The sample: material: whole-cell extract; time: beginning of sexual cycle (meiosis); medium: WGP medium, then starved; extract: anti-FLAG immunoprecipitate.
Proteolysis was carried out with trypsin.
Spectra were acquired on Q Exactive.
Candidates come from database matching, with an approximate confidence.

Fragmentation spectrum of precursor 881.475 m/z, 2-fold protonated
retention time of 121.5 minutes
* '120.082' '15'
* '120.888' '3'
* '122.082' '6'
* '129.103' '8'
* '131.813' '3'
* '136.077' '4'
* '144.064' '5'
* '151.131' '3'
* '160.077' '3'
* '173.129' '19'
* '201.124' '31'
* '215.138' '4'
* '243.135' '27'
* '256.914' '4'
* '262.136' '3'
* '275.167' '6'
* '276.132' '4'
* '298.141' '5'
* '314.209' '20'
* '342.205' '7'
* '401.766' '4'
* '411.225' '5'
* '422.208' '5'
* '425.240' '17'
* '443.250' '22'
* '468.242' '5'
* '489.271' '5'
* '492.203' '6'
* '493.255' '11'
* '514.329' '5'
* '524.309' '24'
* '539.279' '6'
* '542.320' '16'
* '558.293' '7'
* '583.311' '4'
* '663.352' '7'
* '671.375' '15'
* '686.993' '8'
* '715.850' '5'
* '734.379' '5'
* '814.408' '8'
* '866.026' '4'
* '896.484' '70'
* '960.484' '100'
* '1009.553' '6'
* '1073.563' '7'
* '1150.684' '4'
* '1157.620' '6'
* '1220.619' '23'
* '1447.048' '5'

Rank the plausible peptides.
SILEVFIPEAGLAM(+15.99)KQ [almost certain, 99%]

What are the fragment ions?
{"120.082": "imm(F)", "173.129": "a2+", "201.124": "b2+", "215.138": "int(LE-CO)", "243.135": "int(LE)", "298.141": "int(PEA)", "314.209": "b3+", "342.205": "int(LEV)", "411.225": "int(IPEA)", "422.208": "y3+", "425.240": "b4-H2O+", "443.250": "b4+", "489.271": "int(LEVF)", "524.309": "b5-H2O+", "542.320": "b5+", "663.352": "y6+", "671.375": "b6-H2O+", "734.379": "y7+", "896.484": "y9-CH4SO+", "960.484": "y9+", "1073.563": "y10+"}

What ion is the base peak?
For m/z 960.484, the assignment is y9+: the last 9 residues (PEAGLAMKQ), charge 1+.